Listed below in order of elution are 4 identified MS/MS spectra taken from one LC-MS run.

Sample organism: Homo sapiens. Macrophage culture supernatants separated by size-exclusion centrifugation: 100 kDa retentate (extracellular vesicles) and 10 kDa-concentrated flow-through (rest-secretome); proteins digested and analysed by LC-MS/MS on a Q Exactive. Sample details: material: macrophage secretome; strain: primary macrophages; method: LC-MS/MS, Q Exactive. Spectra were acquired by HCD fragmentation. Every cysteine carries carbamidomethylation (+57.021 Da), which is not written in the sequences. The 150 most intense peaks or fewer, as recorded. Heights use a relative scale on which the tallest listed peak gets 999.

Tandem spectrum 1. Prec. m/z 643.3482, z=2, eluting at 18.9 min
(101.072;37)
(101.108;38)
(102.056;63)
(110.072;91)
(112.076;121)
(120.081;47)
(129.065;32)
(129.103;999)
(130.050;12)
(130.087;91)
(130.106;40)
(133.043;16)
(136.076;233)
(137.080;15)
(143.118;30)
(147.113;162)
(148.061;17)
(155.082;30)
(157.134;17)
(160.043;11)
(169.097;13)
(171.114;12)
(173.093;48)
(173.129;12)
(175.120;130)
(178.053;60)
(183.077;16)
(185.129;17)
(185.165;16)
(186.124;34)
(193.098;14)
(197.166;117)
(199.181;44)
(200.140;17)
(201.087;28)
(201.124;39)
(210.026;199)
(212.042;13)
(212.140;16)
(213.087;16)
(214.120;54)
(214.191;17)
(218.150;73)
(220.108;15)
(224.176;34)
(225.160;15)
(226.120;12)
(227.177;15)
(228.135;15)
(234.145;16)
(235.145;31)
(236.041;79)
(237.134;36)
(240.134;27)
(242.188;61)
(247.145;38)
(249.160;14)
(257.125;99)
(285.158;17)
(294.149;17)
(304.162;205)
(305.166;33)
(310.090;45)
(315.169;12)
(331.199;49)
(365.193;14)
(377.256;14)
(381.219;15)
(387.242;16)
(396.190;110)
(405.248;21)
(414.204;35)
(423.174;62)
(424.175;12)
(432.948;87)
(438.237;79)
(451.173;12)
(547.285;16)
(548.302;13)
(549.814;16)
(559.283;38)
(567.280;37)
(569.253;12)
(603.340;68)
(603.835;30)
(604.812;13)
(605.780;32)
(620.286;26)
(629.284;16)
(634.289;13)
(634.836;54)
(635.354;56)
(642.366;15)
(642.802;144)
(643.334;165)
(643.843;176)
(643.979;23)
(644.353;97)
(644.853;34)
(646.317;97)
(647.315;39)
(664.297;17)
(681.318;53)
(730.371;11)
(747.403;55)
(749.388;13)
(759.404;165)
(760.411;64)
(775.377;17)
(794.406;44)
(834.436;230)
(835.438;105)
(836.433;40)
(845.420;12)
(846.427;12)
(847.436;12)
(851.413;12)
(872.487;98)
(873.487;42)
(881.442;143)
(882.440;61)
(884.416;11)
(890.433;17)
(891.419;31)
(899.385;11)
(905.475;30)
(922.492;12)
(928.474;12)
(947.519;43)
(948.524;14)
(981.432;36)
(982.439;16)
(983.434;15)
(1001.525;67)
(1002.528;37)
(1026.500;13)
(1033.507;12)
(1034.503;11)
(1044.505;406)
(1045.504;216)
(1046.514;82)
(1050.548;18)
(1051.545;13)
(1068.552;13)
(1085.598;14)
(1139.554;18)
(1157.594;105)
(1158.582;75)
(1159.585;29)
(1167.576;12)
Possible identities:
* KIYSLNEGYAK, 0.99
Molecular formula: C59H92N14O18
Intensity explained: 41%
Bond coverage: 10 of 10
Measured neutral mass: 1284.682 Da
Peak assignments: 129.103 y1-H2O; 1044.505 y9; 136.076 Imm-Y; 1045.504 y9 iso1; 147.113 y1; 881.442 y8; 1157.594 y10; 130.087 y1-NH3; 1046.514 y9 iso2; 438.237 y4; 218.150 y2; 102.056 Imm-E; 242.188 b2; 882.440 y8 iso1; 634.836 precursor-NH3 2+; 681.318 y6; 794.406 y7; 130.106 y1-H2O iso1; 201.124 y2-NH3; 101.108 a1; 567.280 y5; 224.176 b2-H2O; 905.475 b8; 405.248 b3; 1139.554 b10; 1050.548 b9-H2O; 214.191 a2; 200.140 y2-H2O; 664.297 y6-NH3; 387.242 b3-H2O; 225.160 b2-NH3; 381.219 y3; 137.080 Imm-Y iso1; 377.256 a3; 1068.552 b9; 1051.545 b9-H2O iso1; 1026.500 y9-H2O; 315.169 internal-SLN

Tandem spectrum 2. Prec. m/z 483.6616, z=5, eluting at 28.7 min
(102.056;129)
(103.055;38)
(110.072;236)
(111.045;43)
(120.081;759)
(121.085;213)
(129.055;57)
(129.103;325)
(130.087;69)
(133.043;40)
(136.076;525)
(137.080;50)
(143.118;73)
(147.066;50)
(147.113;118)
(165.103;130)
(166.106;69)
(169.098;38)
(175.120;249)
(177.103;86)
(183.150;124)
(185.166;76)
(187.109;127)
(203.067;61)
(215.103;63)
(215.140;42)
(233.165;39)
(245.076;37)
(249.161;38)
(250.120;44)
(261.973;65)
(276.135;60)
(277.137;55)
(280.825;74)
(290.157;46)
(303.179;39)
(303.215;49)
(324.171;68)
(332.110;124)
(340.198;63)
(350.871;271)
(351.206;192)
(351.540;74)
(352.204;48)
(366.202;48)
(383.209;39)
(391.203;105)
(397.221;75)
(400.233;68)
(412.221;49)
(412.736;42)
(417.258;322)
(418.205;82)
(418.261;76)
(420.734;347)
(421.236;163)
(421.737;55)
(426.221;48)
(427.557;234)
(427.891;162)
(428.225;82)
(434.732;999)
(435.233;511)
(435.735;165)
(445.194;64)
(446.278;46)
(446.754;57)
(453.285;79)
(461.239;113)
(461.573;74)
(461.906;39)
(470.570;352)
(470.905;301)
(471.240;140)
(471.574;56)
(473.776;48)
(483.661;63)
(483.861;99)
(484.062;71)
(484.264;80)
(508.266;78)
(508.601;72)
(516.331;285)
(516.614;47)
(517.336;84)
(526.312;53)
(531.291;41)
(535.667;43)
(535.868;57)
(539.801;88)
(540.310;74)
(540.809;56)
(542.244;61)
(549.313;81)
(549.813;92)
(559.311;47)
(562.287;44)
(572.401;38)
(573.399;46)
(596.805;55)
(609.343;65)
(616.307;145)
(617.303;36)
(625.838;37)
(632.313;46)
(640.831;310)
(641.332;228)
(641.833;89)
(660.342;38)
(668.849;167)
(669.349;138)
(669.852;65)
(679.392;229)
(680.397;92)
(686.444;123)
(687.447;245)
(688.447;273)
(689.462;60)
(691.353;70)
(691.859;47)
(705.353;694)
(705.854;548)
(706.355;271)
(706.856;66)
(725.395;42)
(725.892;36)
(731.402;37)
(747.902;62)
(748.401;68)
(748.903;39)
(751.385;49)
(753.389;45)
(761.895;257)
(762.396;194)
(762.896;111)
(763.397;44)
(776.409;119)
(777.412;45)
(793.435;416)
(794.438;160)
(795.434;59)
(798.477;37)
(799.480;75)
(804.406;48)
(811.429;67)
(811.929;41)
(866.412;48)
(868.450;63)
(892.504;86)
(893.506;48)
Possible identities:
* RSRPSFHPLSDELVNYVNKR, 0.99
Molecular formula: C106H168N34O31
Intensity explained: 66%
Bond coverage: 13 of 19
Measured neutral mass: 2413.272 Da
Peak assignments: 434.732 b7 2+; 120.081 Imm-F; 705.353 b12 2+; 705.854 b12 2+ iso1; 136.076 Imm-Y; 435.233 b7 2+ iso1; 793.435 y6; 470.570 b12 3+; 417.258 y3; 640.831 b11 2+; 470.905 b12 3+ iso1; 516.331 y4; 706.355 b12 2+ iso2; 761.895 b13 2+; 175.120 y1; 110.072 Imm-H; 427.557 b11 3+; 679.392 y5; 641.332 b11 2+ iso1; 121.085 Imm-F iso1; 762.396 b13 2+ iso1; 668.849 y11 2+; 435.735 b7 2+ iso2; 427.891 b11 3+ iso1; 794.438 y6 iso1; 471.240 b12 3+ iso2; 669.349 y11 2+ iso1; 102.056 Imm-E; 332.110 internal-SDE; 776.409 y6-NH3; 762.896 b13 2+ iso2; 483.861 precursor 5+ iso1; 680.397 y5 iso1; 641.833 b11 2+ iso2; 539.801 b9 2+; 892.504 y7; 517.336 y4 iso1; 428.225 internal-SRPS; 484.264 precursor 5+ iso3; 508.266 b13 3+; 418.261 y3 iso1; 397.221 y6 2+; 508.601 b13 3+ iso1; 484.062 precursor 5+ iso2; 400.233 y3-NH3; 811.429 b14 2+; 706.856 b12 2+ iso3; 669.852 y11 2+ iso2; 445.194 internal-LSDE; 340.198 y5 2+; 483.661 precursor 5+; 868.450 b7; 203.067 internal-SD; 446.754 y7 2+; 471.574 b12 3+ iso3; 137.080 Imm-Y iso1; 303.215 y2; 366.202 b6 2+; 893.506 y7 iso1; 426.221 b7-NH3 2+; 559.311 y9-NH3 2+; 632.313 b11-NH3 2+; 290.157 b7 3+; 777.412 y6-NH3 iso1; 763.397 b13 2+ iso3; 725.395 y12 2+; 531.291 b9-NH3 2+; 811.929 b14 2+ iso1; 660.342 y11-NH3 2+; 731.402 b6; 245.076 internal-DE; 725.892 y12 2+ iso1

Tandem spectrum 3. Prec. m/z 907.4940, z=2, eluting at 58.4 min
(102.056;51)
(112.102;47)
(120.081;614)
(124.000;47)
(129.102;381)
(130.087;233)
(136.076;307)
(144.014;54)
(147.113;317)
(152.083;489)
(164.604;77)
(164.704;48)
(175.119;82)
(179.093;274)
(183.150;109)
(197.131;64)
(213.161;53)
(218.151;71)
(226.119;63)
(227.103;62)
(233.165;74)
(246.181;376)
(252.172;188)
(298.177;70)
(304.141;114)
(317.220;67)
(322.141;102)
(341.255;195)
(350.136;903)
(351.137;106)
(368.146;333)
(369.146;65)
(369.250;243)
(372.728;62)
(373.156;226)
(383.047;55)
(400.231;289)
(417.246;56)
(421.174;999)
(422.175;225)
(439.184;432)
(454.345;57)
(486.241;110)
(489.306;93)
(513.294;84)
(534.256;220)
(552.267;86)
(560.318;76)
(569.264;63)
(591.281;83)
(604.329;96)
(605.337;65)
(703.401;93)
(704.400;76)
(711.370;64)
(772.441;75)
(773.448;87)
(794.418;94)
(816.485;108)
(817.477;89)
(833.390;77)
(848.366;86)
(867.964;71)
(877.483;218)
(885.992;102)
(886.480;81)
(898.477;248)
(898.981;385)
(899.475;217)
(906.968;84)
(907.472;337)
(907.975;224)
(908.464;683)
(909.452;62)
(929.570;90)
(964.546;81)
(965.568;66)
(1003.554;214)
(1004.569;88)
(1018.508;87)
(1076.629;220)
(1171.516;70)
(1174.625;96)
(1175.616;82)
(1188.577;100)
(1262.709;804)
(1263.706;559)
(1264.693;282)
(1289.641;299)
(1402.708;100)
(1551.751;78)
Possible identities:
* [Acetyl]-LDPAIGEFILVDKDVK, 0.90
Molecular formula: C84H136N18O26
Intensity explained: 28%
Bond coverage: 10 of 15
Measured neutral mass: 1812.973 Da
Peak assignments: 1262.709 y11; 120.081 Imm-F; 1263.706 y11 iso1; 898.981 precursor-NH3 2+; 129.102 y1-H2O; 246.181 y2; 147.113 y1; 130.087 y1-NH3; 1076.629 y9; 816.485 y7; 604.329 y5; 489.306 y4; 703.401 y6; 929.570 y8; 704.400 y6 iso1; 772.441 y14 2+; 605.337 y5 iso1; 102.056 Imm-E

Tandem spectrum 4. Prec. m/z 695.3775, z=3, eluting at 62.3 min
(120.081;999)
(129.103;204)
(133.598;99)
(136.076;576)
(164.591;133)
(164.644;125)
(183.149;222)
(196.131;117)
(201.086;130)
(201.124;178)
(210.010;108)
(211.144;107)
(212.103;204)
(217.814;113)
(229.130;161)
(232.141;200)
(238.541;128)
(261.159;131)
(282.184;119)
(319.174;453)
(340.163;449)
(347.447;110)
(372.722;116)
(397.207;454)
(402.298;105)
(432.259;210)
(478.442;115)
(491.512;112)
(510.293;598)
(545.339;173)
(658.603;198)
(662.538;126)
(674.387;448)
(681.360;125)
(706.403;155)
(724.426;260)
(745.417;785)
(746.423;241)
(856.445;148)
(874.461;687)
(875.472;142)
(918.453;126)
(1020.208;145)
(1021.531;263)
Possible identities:
* PLADIITPNQFEAELLSGR, 0.99
Molecular formula: C93H150N24O30
Intensity explained: 71%
Bond coverage: 13 of 18
Measured neutral mass: 2083.111 Da
Peak assignments: 120.081 Imm-F; 745.417 y7; 874.461 y8; 510.293 b5; 397.207 b4; 319.174 y3; 340.163 internal-PNQ; 674.387 y6; 1021.531 y9; 724.426 b7; 746.423 y7 iso1; 183.149 a2; 432.259 y4; 212.103 internal-PN; 232.141 y2; 201.124 internal-LS; 545.339 y5; 706.403 b7-H2O; 856.445 y8-H2O; 875.472 y8 iso1; 201.086 internal-EA; 282.184 b3; 211.144 b2